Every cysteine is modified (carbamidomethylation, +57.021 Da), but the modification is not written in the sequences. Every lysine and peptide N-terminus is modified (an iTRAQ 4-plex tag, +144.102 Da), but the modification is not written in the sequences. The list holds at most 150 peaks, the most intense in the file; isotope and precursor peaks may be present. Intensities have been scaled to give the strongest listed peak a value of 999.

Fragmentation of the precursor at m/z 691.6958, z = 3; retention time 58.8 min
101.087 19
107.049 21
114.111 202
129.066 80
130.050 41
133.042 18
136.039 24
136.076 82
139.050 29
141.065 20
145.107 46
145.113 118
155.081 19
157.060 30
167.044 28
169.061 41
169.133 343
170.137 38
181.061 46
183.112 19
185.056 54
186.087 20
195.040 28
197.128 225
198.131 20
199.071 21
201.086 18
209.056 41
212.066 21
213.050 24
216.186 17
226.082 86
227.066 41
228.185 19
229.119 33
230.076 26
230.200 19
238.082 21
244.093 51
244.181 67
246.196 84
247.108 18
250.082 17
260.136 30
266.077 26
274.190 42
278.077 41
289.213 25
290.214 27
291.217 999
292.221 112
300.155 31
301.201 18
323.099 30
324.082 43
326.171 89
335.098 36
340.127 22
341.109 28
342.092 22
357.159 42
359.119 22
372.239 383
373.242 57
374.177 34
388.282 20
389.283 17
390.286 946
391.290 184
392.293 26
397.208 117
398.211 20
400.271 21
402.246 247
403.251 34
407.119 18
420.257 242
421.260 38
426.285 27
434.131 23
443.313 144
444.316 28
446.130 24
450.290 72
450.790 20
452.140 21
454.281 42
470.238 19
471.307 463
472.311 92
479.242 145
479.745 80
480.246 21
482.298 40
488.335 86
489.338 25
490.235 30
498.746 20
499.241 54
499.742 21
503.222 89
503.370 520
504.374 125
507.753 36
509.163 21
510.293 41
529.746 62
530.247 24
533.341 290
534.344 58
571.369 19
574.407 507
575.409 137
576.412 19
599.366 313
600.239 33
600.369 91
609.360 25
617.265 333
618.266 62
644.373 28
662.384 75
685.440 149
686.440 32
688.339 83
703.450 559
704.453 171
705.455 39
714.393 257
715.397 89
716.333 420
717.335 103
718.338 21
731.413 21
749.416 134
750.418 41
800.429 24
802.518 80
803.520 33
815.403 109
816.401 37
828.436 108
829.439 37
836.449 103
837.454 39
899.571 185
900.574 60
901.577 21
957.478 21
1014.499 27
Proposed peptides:
#1 VQVQDNEGCPVEALVK [0.99]
Mods: only the fixed ones
Elemental formula: C83[13C]6H149N23[15N]2O29S
Species: Homo sapiens
Fragment matches: y1 (291.217); y2 (390.286); y3 (503.370); y4 (574.407); y5 (703.450); y6 (802.518); y7 (899.571); y7++ (450.290); b1 (244.181); b2 (372.239); b3 (471.307); b4 (599.366); b5 (714.393); b6 (828.436); b7 (957.478); b8 (1014.499); y1-NH3 (274.190); y5-H2O (685.440); b3-NH3 (454.281); a1 (216.186); a3 (443.313); a4 (571.369); int(PV-CO) (169.133); int(PV) (197.128); int(EA) (201.086); int(VE) (229.119); int(DN) (230.076); int(QD) (244.093); int(VEA) (300.155); int(PVE) (326.171); int(DNE-H2O) (341.109); int(CPV) (357.159); int(DNE) (359.119); int(PVEA) (397.208); int(PVEAL) (510.293); int(PVEALV) (609.360); immonium C(cam) (133.042); tag reporter (114.111); int(PV-CO) 13C (170.137); int(PV) 13C (198.131); y1 13C (292.221); b2 13C (373.242); y2 13C (391.290); y2 13C2 (392.293); int(PVEA) 13C (398.211); a3 13C (444.316); y7++ 13C (450.790); b3 13C (472.311); y3 13C (504.374); y4 13C (575.409); y4 13C2 (576.412); b4 13C (600.369); y5-H2O 13C (686.440); y5 13C (704.453); y5 13C2 (705.455); b5 13C (715.397); y6 13C (803.520); b6 13C (829.439); y7 13C (900.574); y7 13C2 (901.577)

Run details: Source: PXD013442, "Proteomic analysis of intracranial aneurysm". Organism of origin: Homo sapiens. Conditions of this sample: material: brain vessel tissue; groups in itraq mix: control and three intracranial aneurysm subgroups (pooled). The proteins were cleaved with trypsin. Measured on LTQ Orbitrap (HCD).